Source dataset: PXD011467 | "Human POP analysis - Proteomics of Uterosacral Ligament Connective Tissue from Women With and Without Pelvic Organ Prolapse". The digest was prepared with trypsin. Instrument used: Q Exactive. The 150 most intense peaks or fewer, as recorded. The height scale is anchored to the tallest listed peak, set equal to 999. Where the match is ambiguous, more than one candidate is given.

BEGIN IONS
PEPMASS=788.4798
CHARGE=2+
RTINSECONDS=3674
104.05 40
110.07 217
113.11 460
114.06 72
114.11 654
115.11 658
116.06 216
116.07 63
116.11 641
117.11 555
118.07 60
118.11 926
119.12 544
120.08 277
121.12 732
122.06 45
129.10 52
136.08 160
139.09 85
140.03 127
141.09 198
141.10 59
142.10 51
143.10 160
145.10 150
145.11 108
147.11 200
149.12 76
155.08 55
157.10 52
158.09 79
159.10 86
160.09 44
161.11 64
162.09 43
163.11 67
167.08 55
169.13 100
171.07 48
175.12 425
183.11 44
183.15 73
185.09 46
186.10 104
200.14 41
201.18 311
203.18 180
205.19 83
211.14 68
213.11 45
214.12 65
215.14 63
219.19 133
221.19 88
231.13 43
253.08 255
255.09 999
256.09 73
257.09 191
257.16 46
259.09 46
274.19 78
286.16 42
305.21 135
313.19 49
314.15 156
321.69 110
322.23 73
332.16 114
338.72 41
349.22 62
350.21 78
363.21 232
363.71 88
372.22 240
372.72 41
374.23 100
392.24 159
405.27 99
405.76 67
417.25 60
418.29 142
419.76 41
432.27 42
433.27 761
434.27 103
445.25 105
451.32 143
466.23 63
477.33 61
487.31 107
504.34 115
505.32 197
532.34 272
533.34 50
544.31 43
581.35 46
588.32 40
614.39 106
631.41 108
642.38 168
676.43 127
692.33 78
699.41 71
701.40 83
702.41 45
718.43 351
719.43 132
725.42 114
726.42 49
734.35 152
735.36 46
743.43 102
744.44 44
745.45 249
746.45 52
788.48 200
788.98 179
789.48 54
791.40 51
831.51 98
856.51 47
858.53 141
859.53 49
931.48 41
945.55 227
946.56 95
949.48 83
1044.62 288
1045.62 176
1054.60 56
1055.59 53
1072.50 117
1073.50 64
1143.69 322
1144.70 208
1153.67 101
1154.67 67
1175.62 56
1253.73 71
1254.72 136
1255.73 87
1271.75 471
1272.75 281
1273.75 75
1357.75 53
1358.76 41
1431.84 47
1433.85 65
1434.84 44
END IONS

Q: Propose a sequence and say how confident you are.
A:
#1 [+304.2054]-QVVNIPSFIVR: high, 99%

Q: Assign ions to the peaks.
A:
reporter	113.11
reporter	114.11
reporter	115.11
reporter	116.11
reporter	117.11
reporter	118.11
reporter	119.12
reporter	121.12
y1-NH3	158.09
y1	175.12
y2-NH3	257.16
y2	274.19
int. VVN	313.19
int. PSF-H2O	314.15
int. PSF	332.16
a1	405.27
b1	433.27
b1 M+1	434.27
int. IPSF	445.25
a2	504.34
b2	532.34
b2 M+1	533.34
int. PSFIV	544.31
b3-NH3	614.39
b3	631.41
y6-NH3	701.40
y6	718.43
y6 M+1	719.43
b4	745.45
b4 M+1	746.45
p(2+)	788.48
p(2+) M+1	788.98
p(2+) M+2	789.48
y7	831.51
b5	858.53
b5 M+1	859.53
y8	945.55
y8 M+1	946.56
y9	1044.62
y9 M+1	1045.62
y10	1143.69
y10 M+1	1144.70

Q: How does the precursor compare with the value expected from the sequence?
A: Error 0.0 ppm vs. calculated m/z 788.4798.

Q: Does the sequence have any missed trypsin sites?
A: None.

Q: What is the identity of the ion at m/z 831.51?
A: Peak at m/z 831.51, assigned y7: the last 7 residues (IPSFIVR), charge 1+.

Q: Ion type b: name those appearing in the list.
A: b1, b2, b3, b4 and b5.